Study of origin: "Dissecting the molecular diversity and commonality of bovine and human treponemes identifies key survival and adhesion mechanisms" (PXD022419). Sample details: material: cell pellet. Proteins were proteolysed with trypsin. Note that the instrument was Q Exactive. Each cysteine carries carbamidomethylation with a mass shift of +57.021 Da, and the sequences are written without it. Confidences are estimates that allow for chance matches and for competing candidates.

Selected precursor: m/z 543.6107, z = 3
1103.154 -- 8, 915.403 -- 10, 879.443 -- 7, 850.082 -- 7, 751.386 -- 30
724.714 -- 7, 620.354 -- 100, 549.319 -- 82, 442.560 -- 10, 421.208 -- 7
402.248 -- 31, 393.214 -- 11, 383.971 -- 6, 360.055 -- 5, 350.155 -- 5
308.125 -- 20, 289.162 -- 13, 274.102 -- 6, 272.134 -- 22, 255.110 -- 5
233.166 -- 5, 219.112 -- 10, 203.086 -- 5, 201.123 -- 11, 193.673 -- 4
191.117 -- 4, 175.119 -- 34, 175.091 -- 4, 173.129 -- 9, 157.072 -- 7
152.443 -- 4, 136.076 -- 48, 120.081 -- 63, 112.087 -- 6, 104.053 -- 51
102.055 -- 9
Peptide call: ISGYISEGAMAFLNR
Est. probability: 0.99
Molecular formula: C72H113N19O22S | Intensity explained: 88% | Observed mass: 1627.810 Da
Ion assignments: 175.12 = y1 +R; 289.16 = y2 +N; 402.25 = y3 +L; 549.32 = y4 +F; 620.35 = y5 +A; 751.39 = y6 +M; 879.44 = y8 +GA; 201.12 = b2 +IS; 421.21 = b4 +GY; 272.13 = y2-NH3; 173.13 = a2; 393.21 = a4; 175.09 = int. AM-CO; 191.12 = int. AF-CO; 203.09 = int. AM; 219.11 = int. AF; 274.10 = int. SEG; 308.13 = int. SGY; 350.16 = int. MAF; 102.06 = Imm-E; 104.05 = Imm-M; 112.09 = Imm-R-NH3; 120.08 = Imm-F; 136.08 = Imm-Y